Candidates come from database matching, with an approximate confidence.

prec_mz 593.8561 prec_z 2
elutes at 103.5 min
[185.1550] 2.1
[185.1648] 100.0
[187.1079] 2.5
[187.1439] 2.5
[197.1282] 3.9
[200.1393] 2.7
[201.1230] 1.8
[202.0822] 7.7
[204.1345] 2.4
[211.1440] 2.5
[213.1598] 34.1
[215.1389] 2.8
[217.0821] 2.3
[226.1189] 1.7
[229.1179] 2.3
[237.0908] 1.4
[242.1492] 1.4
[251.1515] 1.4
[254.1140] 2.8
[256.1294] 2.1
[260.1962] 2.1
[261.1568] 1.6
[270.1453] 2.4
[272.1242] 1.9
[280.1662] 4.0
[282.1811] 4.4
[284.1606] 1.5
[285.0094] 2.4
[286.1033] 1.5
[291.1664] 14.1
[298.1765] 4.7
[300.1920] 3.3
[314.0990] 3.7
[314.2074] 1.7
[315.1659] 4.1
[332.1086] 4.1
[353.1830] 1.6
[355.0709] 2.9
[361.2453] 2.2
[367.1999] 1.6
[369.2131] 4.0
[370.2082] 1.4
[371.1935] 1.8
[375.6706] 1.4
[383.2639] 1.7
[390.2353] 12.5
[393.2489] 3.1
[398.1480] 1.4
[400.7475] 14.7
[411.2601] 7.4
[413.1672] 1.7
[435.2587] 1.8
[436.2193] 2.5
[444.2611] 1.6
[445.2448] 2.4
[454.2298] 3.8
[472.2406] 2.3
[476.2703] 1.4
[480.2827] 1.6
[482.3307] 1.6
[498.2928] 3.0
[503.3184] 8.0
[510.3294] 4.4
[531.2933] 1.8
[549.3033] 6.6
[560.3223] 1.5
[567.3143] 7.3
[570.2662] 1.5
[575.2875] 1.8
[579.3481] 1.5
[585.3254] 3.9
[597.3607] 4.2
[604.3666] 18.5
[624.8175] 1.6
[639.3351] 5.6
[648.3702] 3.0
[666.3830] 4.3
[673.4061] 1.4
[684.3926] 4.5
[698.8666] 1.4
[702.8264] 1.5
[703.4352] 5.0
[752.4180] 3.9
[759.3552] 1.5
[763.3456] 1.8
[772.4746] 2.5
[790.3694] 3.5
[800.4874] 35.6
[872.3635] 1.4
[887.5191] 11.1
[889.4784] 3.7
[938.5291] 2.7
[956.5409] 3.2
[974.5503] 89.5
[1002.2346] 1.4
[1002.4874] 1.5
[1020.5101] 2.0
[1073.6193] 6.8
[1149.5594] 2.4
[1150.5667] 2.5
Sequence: LVSSPVTLVSGK (99%)
Modified residues: none
Chemical formula: C53H95N13O17
Calculated monoisotopic mass: 1185.6969 Da
Precursor mass error: +0.6 ppm
Bonds covered: 10 of 11
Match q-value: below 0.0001
Source protein: Chaperone protein HtpG (htpG, Q8KE61)
Residues: 527-538
Taxon: Chlorobaculum tepidum
Residues whose order the peaks leave open: G11-K12
Peaks accounted for: y2 at 204.1345; y3 at 291.1664; y4 at 390.2353; y5 at 503.3184; y6 at 604.3666; y7 at 703.4352; y8 at 800.4874; y8(2+) at 400.7475; y9 at 887.5191; y9(2+) at 444.2611; y10 at 974.5503; y11 at 1073.6193; b2 at 213.1598; b3 at 300.1920; b7 at 684.3926; y2-NH3 at 187.1079; y9-H2O(2+) at 435.2587; y10-H2O at 956.5409; b3-H2O at 282.1811; b4-H2O at 369.2131; b7-H2O at 666.3830; a2 at 185.1648; int. TL-CO at 187.1439; int. PV at 197.1282; int. VT at 201.1230; int. TL at 215.1389; int. SSP-H2O at 254.1140; int. SSP at 272.1242; int. PVT-H2O at 280.1662; int. SPV at 284.1606; int. PVT at 298.1765; int. VTL at 314.2074; int. VSSP at 371.1935; int. PVTL at 411.2601; int. PVTLV at 510.3294; int. PVTLVS at 597.3607
Apparently also in the isolation window: AKDDTVEMHIYDTIK, 3+, precursor 593.63. Ions: b2 at 200.1393; y2 at 260.1962; b3 at 315.1659; y3 at 361.2453; y4 at 476.2703; y5 at 639.3351; y6 at 752.4180; b7 at 759.3552; y7 at 889.4784; y9 at 1149.5594

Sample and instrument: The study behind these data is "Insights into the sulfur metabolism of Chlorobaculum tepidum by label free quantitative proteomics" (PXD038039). The sample is from Chlorobaculum tepidum TLS. Experimental condition: material: whole cell lysate; time: 20 hours post incubation. Protein cleavage by trypsin. Fragmentation method: HCD.